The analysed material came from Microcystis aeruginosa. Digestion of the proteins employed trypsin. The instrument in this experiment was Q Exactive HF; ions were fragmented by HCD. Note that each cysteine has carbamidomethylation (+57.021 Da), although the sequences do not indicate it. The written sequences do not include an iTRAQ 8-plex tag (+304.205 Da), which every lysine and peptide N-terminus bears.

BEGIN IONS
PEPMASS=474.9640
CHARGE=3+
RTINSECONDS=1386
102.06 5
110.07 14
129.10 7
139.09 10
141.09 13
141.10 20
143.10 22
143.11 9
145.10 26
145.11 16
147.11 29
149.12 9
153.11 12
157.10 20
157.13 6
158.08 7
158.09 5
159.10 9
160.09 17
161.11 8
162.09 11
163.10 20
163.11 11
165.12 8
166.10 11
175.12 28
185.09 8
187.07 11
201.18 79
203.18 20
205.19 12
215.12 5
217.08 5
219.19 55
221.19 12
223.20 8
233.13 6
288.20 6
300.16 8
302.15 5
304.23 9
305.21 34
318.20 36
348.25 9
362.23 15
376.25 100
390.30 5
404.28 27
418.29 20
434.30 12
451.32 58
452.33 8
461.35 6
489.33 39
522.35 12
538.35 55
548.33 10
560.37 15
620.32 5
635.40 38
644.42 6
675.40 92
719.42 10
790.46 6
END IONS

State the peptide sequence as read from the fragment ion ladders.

The neutral mass calculated from the precursor m/z 474.9640 and charge 3+ is 1421.870 Da.

Series: y; read from: C-terminus; start: water plus a proton (19.018):
y1 451.32: +432.30 = K(+304.21)
y2 538.35: +87.03 = S
y3 635.40: +97.05 = P
From the last y ion to the whole peptide (MH+): 787.48 = residues not identified by this step

b series, read from the N-terminus, beginning at a proton (1.007):
b1 376.25: +375.24 = A with the terminal +304.21
b2 489.33: +113.08 = L/I
b3 560.37: +71.04 = A
b4 675.40: +115.03 = D

b 675.40 plus y 635.40 differs from the neutral mass plus two protons by 113.08 = L/I

Calculated mass 1421.870 Da; matched peptide AIADLPSK. These steps cannot tell L from I.

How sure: 99%
Fragment matches: 300.16 int. IAD | 305.21 whole tag | 318.20 y3 2+ | 348.25 a1 | 376.25 b1 | 434.30 y1-NH3 | 451.32 y1 | 489.33 b2 | 538.35 y2 | 560.37 b3 | 635.40 y3 | 675.40 b4